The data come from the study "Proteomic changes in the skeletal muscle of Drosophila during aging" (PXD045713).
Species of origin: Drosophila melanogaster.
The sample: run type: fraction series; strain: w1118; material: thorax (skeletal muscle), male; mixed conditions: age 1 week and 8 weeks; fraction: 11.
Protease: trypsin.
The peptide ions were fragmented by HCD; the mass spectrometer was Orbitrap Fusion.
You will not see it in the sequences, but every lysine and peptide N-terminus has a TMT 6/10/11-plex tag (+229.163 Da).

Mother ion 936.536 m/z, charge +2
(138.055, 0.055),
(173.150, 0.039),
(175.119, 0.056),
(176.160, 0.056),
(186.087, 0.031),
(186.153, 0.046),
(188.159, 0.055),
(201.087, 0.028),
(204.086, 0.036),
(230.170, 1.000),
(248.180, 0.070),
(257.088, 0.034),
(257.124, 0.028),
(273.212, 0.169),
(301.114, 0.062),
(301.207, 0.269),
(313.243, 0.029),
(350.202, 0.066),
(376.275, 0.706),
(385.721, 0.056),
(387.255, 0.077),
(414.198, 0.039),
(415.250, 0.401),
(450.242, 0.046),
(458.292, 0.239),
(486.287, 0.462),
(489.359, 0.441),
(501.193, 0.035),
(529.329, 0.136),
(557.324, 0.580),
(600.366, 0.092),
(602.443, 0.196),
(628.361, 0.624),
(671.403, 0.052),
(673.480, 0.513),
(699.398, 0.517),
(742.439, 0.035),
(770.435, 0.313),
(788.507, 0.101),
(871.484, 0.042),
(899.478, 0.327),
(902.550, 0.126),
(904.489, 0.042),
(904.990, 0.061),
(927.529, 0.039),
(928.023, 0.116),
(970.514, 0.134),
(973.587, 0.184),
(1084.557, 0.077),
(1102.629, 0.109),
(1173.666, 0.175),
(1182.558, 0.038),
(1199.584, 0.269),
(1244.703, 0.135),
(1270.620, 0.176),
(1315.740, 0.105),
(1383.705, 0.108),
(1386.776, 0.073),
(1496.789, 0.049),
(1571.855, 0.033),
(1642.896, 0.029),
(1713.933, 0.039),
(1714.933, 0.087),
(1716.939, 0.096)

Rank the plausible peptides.
- ANAAAAAEANDALLK (99%)

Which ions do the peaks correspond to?
- y1, 376.275
- y2, 489.359
- y3, 602.443
- y4, 673.480
- y5, 788.507
- y6, 902.550
- y7, 973.587
- y8, 1102.629
- y9, 1173.666
- y10, 1244.703
- y11, 1315.740
- y12, 1386.776
- y14, 1571.855
- b1, 301.207
- b2, 415.250
- b3, 486.287
- b4, 557.324
- b5, 628.361
- b6, 699.398
- b7, 770.435
- b8, 899.478
- b9, 970.514
- b10, 1084.557
- b11, 1199.584
- b12, 1270.620
- b13, 1383.705
- b14, 1496.789
- b11-NH3, 1182.558
- a1, 273.212
- a2, 387.255
- a3, 458.292
- a4, 529.329
- a5, 600.366
- a6, 671.403
- a7, 742.439
- a8, 871.484
- p-H2O^2+, 927.529
- p-NH3^2+, 928.023
- int NA, 186.087
- int AE, 201.087
- int NAA, 257.124
- int AND, 301.114
- int NDAL, 414.198
- whole tag, 230.170